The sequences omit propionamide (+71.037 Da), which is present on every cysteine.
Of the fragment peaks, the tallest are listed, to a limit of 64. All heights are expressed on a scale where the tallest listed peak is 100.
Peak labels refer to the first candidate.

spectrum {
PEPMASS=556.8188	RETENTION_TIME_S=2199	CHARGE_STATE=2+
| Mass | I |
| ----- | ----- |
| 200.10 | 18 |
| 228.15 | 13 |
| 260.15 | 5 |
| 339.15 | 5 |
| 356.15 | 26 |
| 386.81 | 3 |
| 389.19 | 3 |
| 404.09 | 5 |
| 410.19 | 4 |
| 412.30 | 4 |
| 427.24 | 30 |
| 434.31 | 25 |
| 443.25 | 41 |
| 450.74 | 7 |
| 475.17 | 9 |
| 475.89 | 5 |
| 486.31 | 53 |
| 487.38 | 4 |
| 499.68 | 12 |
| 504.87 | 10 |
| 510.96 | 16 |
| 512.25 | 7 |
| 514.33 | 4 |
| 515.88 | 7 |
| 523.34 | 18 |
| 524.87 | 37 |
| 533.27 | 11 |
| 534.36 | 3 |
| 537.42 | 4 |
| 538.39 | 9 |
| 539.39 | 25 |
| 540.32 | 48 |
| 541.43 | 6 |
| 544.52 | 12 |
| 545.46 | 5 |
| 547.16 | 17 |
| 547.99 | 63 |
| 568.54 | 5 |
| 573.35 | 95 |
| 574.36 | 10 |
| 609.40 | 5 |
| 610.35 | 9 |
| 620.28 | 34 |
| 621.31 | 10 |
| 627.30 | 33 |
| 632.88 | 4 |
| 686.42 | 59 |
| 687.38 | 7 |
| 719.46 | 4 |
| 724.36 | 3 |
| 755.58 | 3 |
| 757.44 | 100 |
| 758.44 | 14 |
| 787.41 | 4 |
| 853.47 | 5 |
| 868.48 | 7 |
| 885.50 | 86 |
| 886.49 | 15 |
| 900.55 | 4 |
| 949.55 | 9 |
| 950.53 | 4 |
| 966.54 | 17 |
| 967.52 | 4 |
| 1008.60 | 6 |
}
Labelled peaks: 200.10 = a2, 228.15 = b2, 260.15 = y2, 339.15 = b3-NH3, 356.15 = b3, 389.19 = y3, 410.19 = b4-NH3, 427.24 = b4, 434.31 = y8-H2O^2, 443.25 = y8^2, 486.31 = y4, 487.38 = y4 M+1, 523.34 = b5-NH3, 540.32 = b5, 541.43 = b5 M+1, 547.99 = p-H2O^2, 573.35 = y5, 574.36 = y5 M+1, 609.40 = b6-H2O, 610.35 = b6-NH3, 627.30 = b6, 686.42 = y6, 687.38 = y6 M+1, 724.36 = b7, 757.44 = y7, 758.44 = y7 M+1, 853.47 = b8, 868.48 = y8-NH3, 885.50 = y8, 886.49 = y8 M+1, 949.55 = b9-NH3, 950.53 = b9-NH3 M+1, 966.54 = b9, 967.52 = b9 M+1
ID: NLQALSPEIK - 99%
Modified residues: none | Formula: C49H85N13O16 | Theoretical neutral mass: 1111.6237 Da | Error: -0.6 ppm | Matched intensity: 75% | Observed mass: 1111.623 Da | Order taken from the database: N1-L2

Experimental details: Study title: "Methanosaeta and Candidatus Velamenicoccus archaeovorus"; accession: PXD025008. Recorded for this sample: run type: fraction series; organism: Methanosaeta and Candidatus Velamenicoccus archaeovorus (enrichment culture); material: cells; medium: methanogenic medium with limonene as carbon source; extract: 10 000 S pellet (10kS cells); fraction: gel slice 02. The digest was prepared with trypsin. MS2 spectra: CID, acquired on LTQ Orbitrap Velos. Low-resolution MS/MS; allow 0.5 m/z on fragment masses.